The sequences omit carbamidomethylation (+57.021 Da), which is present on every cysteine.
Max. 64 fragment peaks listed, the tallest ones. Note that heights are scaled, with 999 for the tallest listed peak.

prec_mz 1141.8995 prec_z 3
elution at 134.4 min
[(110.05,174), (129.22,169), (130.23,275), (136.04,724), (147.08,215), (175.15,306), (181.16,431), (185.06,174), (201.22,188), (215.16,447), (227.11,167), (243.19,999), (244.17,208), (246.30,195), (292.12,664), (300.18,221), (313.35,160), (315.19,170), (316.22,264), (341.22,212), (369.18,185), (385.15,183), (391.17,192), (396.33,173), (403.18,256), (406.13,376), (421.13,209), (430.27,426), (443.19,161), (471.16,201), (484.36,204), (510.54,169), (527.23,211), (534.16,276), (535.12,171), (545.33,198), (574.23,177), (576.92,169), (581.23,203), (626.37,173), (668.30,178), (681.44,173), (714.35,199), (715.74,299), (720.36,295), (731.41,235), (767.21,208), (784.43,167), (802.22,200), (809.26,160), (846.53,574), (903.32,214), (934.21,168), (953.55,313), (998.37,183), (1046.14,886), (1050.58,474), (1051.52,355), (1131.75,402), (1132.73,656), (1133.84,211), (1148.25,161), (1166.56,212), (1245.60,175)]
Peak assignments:
* 243.19 = b(2)
* 1046.14 = y(20)^2
* 136.04 = immonium Y
* 846.53 = y(16)^2
* 1050.58 = y(10)
* 215.16 = a(2)
* 1131.75 = y(22)^2
* 406.13 = b(3)
* 1051.52 = y(10)+i
* 953.55 = y(18)^2
* 175.15 = y(1)
* 720.36 = b(5)
* 534.16 = b(4)
* 903.32 = y(17)^2
* 581.23 = y(5)
* 1245.60 = y(24)^2
Sequence: LEYQWTNNIGNANTIGTRPDN(deam)GLLSVGVSYR (prob. 90%)
Mods: deamidation on N21 | Chemical formula: C149H231N43O50 | Monoisotopic mass: 3422.6855 Da | Precursor mass error: -2.6 ppm | Backbone bonds with an ion: 13 of 30

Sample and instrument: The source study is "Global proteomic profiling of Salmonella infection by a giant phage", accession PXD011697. Organism: Salmonella phage SPN3US. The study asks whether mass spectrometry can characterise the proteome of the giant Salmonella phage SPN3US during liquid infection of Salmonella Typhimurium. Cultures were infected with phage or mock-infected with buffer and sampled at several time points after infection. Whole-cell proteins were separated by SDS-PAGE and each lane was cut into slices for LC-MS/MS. The digesting enzyme was trypsin. Mass spectrometer: Orbitrap Fusion Lumos. Fragment masses are of low resolution, good to about 0.5 m/z.